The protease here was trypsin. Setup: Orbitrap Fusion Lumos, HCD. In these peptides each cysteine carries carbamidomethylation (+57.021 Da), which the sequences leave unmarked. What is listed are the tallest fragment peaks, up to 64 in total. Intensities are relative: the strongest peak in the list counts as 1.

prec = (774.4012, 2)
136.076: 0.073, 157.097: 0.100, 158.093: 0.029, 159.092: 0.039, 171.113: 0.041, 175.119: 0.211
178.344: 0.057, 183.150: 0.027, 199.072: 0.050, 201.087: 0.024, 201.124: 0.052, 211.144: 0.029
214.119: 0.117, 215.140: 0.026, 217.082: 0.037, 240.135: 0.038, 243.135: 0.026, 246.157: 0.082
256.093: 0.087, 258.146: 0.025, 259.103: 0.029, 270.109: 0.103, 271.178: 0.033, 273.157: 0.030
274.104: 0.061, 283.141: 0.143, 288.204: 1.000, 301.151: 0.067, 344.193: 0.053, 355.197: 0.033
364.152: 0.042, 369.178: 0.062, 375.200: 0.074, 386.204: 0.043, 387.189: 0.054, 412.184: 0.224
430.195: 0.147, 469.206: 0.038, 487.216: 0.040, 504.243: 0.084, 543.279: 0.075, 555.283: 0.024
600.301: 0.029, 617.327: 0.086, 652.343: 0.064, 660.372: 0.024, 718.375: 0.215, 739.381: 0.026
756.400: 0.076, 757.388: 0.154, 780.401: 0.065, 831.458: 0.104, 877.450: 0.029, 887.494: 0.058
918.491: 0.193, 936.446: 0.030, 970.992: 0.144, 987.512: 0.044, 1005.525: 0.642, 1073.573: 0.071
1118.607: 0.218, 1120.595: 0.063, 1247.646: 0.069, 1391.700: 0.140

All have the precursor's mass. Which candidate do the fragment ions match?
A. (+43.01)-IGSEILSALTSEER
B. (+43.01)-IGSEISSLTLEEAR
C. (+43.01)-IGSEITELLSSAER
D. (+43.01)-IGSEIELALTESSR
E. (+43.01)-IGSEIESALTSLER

Which one? B, (+43.01)-IGSEISSLTLEEAR. Tally of matched b and y ions: 10 for A, 17 for B, 11 for C, 10 for D and 10 for E.

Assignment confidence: 90%
Fragment ions: y1 = 175.119, y2 = 246.157, y3 = 375.200, y4 = 504.243, y5 = 617.327, y6 = 718.375, y7 = 831.458, y8 = 918.491, y9 = 1005.525, y10 = 1118.607, y11 = 1247.646, y13 = 1391.700, b1 = 157.097, b2 = 214.119, b3 = 301.151, b4 = 430.195, b5 = 543.279, y1-NH3 = 158.093, y4-NH3 = 487.216, y5-NH3 = 600.301, y9-H2O = 987.512, b3-H2O = 283.141, b4-H2O = 412.184, a3 = 273.157, internal SE-H2O = 199.072, internal EA = 201.087, internal IS = 201.124, internal LT = 215.140, internal SE = 217.082, internal EI = 243.135, internal GSE-H2O = 256.093, internal GSE = 274.104, internal GSEI = 387.189